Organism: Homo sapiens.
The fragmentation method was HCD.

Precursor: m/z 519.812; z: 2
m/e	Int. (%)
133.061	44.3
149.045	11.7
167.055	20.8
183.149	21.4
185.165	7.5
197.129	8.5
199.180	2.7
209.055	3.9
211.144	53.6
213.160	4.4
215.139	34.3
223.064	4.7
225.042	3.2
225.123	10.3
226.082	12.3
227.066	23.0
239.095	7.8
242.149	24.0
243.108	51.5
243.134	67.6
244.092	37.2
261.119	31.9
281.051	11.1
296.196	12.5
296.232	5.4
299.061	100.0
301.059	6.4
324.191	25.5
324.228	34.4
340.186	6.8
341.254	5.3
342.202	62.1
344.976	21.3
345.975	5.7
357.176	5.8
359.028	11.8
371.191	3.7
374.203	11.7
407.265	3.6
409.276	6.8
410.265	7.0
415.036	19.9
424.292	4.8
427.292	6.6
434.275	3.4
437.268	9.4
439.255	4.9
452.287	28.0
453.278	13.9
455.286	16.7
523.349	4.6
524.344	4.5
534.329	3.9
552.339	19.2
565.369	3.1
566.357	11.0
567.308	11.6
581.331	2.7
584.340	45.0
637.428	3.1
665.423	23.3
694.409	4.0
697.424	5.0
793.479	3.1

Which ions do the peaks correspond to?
[(133.061, "y1"), (183.149, "internal IP-CO"), (185.165, "internal LV-CO"), (211.144, "internal IP"), (213.160, "internal LV"), (215.139, "a2"), (225.123, "b2-H2O"), (242.149, "internal IQ"), (243.108, "y2-H2O"), (243.134, "b2"), (244.092, "y2-NH3"), (261.119, "y2"), (324.191, "b3-H2O"), (324.228, "internal IPL"), (342.202, "b3"), (357.176, "y3-NH3"), (374.203, "y3"), (427.292, "a4"), (452.287, "internal PLIQ"), (455.286, "b4"), (524.344, "a5"), (534.329, "b5-H2O"), (552.339, "b5"), (567.308, "y5-NH3"), (584.340, "y5"), (637.428, "a6"), (665.423, "b6"), (697.424, "y6")]

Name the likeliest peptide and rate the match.
ELVIPLIQN - confident

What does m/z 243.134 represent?
The m/z 243.134 peak is b2, meaning the first 2 residues (EL), charge 1+.

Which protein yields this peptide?
G-patch domain and KOW motifs-containing protein (GPKOW, Q92917), residues 68 to 76.

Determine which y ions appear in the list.
y1, y2, y3, y5 and y6.

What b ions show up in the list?
b2, b3, b4, b5 and b6.